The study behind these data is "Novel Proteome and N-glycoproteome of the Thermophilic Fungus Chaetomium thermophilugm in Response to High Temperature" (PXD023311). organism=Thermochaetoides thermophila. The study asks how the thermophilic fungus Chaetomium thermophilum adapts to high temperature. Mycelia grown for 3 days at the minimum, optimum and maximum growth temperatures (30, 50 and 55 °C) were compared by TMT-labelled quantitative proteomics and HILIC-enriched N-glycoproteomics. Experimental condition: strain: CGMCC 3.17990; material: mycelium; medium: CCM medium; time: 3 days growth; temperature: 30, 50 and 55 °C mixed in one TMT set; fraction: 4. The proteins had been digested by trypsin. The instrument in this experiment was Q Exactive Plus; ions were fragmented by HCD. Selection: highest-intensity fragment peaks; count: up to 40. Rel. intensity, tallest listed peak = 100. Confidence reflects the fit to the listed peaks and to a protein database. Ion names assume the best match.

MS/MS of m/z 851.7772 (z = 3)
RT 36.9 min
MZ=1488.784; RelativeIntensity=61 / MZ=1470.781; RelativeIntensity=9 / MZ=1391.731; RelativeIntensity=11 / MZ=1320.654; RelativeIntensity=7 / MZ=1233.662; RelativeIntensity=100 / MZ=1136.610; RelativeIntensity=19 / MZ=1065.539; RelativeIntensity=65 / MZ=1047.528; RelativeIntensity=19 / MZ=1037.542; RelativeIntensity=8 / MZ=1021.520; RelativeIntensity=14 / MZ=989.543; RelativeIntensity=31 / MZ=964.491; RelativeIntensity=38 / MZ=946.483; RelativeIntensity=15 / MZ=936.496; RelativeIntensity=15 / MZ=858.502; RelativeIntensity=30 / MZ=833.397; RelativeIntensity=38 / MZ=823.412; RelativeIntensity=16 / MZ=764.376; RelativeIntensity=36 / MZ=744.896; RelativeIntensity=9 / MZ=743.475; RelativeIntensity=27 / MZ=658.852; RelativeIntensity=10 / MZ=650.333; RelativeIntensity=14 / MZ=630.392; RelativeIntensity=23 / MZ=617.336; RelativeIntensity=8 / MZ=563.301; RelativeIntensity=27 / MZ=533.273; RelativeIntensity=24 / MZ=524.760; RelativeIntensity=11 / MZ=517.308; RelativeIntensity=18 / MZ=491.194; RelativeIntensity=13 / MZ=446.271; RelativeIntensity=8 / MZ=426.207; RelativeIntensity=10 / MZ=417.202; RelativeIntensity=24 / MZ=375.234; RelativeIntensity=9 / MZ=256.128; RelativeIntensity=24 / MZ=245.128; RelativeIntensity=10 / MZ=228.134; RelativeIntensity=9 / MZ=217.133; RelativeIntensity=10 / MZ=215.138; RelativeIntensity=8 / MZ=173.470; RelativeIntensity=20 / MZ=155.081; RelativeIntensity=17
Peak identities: y(3) at 375.234 | y(4) at 446.271 | y(5) at 517.308 | y(6) at 630.392 | y(7) at 743.475 | y(8) at 858.502 | y(9) at 989.543 | y(10) at 1136.610 | y(11) at 1233.662 | y(11)^2 at 617.336 | y(13) at 1391.731 | y(14) at 1488.784 | y(14)^2 at 744.896 | b(3) at 563.301 | b(4) at 650.333 | b(5) at 764.376 | b(7) at 964.491 | b(8) at 1065.539 | b(11) at 1320.654 | y(12)-H2O^2 at 658.852 | y(14)-H2O at 1470.781 | b(6)-H2O at 833.397 | b(7)-H2O at 946.483 | b(8)-H2O at 1047.528 | a(7) at 936.496 | a(8) at 1037.542 | internal PG at 155.081 | internal IT at 215.138 | internal PF-CO at 217.133 | internal PF at 245.128 | internal TPG at 256.128 | internal PFMD at 491.194
Leading candidate: [TMT6plex]-AFDSNSITPGTPFMDILAASLR 0.99
Mods: a TMT 6/10/11-plex tag on the N-terminus
Chemical formula: C111[13C]4H182N27[15N]O35S
Explained intensity: 85%
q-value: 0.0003
Source protein: 5'-3' exoribonuclease (CTHT_0008830, G0S058)
Species: Chaetomium thermophilum
Order not fixed by the main ion series: A1-D3, S6-I7, G10-T11, S20-R22